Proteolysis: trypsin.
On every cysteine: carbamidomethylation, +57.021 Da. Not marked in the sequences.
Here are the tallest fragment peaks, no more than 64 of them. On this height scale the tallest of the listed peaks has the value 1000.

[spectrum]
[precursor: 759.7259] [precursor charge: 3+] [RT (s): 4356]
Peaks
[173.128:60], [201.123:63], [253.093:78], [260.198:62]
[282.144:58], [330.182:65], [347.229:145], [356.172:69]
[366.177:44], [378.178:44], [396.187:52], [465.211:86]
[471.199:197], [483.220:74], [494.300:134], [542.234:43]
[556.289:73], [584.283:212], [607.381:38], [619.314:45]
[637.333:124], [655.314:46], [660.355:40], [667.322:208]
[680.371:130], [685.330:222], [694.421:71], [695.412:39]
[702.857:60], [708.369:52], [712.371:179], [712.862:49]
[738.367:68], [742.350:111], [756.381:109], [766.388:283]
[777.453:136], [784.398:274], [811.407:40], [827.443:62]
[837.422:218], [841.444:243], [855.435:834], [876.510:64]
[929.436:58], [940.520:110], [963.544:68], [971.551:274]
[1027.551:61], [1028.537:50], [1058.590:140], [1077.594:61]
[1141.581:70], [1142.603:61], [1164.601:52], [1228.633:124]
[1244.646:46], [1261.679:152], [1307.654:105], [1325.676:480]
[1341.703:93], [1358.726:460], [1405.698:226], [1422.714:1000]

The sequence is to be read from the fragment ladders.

Precursor m/z 759.7259 at 3+ works out to 2276.156 Da neutral mass.

Reading from the C-terminal end, the y series starts at water plus a proton (19.018):
y2 260.198: +241.180 = a gap (could be K + L/I, in either order)
y3 347.229: +87.031 = S
y4 494.300: +147.071 = F
y5 607.381: +113.081 = L/I
y6 694.421: +87.040 = S
y7 841.444: +147.023 = M(+15.99)
y8 940.520: +99.076 = V
y9 1027.551: +87.031 = S
y10 1141.581: +114.030 = N
y12 1325.676: +184.095 = a gap (could be P + S, in either order)
y13 1422.714: +97.038 = P
What remains between the final y ion and the whole peptide (MH+)? 854.45 = a gap of unknown composition

b series from the N-terminal end, starting value H+ (1.007):
b 356.172: +355.165 = a gap of unknown composition
b 471.199: +115.027 = D
b 584.283: +113.084 = L/I
b 685.330: +101.047 = T
b 784.398: +99.068 = V
b 855.435: +71.037 = A

These singly charged ions give only part of the sequence: [gap 355.165]DLTVAP[gap 184.095]NSVM(ox)SLFS[gap 241.180]. Any L could be I.

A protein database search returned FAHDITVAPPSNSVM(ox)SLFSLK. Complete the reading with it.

FAH accounts for the 355.165 gap (calc. 355.164).
PS accounts for the 184.095 gap (calc. 184.085).
LK accounts for the 241.180 gap (calc. 241.179).
The peptide's calculated mass is 2276.151 Da.

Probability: 99%
Matched peaks: [(1422.714, "y13"), (855.435, "b8"), (1325.676, "y12"), (1358.726, "y13-CH4SO"), (766.388, "b7-H2O"), (784.398, "b7"), (841.444, "y7"), (1405.698, "y13-NH3"), (685.330, "b6"), (837.422, "b8-H2O"), (584.283, "b5"), (667.322, "b6-H2O"), (471.199, "b4"), (1261.679, "y12-CH4SO"), (347.229, "y3"), (777.453, "y7-CH4SO"), (494.300, "y4"), (1228.633, "y11"), (940.520, "y8"), (1307.654, "y12-H2O"), (253.093, "internal HD"), (483.220, "internal PPSNS"), (556.289, "a5"), (694.421, "y6"), (1141.581, "y10"), (356.172, "b3"), (963.544, "y9-CH4SO"), (201.123, "internal TV"), (260.198, "y2"), (827.443, "a8"), (1027.551, "y9"), (1077.594, "y10-CH4SO"), (702.857, "y13-H2O++"), (173.128, "internal TV-CO"), (282.144, "internal PPS"), (396.187, "internal PPSN"), (366.177, "internal HDI"), (607.381, "y5")]